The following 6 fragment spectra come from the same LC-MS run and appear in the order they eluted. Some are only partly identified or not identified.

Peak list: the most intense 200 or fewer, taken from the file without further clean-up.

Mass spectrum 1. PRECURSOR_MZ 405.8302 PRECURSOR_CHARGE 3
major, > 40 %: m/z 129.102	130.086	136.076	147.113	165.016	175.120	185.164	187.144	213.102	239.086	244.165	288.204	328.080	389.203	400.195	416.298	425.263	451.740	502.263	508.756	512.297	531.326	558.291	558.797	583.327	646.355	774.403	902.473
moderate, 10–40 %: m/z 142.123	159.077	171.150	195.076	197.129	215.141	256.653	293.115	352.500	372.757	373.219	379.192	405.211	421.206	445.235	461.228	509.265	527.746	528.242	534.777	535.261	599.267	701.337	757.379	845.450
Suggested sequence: no confident match

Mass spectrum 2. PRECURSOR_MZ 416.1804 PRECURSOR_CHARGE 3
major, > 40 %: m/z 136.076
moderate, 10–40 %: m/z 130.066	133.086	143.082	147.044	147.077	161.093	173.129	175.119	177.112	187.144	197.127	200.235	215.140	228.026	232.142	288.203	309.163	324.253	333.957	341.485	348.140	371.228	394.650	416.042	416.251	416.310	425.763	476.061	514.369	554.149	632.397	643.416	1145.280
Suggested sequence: unknown

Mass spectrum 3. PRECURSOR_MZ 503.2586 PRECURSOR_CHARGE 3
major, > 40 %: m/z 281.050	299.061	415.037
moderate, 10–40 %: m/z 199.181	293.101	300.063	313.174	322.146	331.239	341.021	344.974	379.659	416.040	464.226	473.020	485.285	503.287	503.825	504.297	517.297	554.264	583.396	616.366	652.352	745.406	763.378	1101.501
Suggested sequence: unidentified

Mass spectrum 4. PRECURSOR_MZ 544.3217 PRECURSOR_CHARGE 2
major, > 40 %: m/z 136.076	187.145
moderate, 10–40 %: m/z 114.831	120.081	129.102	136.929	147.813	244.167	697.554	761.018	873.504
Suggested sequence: KTVTTIAEPK [toss-up]
Annotated peaks: 244.167 = y2 | 129.102 = y1-H2O

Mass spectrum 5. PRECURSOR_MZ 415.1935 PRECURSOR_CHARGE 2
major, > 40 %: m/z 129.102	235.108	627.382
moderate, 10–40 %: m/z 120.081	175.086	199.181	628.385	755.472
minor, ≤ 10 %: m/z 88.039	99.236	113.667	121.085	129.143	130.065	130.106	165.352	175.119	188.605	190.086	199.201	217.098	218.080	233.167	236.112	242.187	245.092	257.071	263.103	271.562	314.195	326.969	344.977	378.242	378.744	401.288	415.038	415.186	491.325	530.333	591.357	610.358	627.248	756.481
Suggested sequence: no confident match

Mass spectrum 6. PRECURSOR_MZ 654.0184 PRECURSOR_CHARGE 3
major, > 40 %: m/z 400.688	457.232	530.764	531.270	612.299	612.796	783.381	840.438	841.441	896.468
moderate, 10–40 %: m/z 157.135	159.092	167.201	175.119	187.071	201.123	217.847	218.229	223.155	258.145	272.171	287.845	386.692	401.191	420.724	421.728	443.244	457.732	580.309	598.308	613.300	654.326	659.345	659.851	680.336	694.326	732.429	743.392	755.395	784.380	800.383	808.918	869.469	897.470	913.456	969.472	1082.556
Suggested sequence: no confident match

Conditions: Sample origin: Mus musculus. The protein sample was treated with trypsin for digestion. The spectra come from Orbitrap Exploris 480, and fragmentation was by HCD.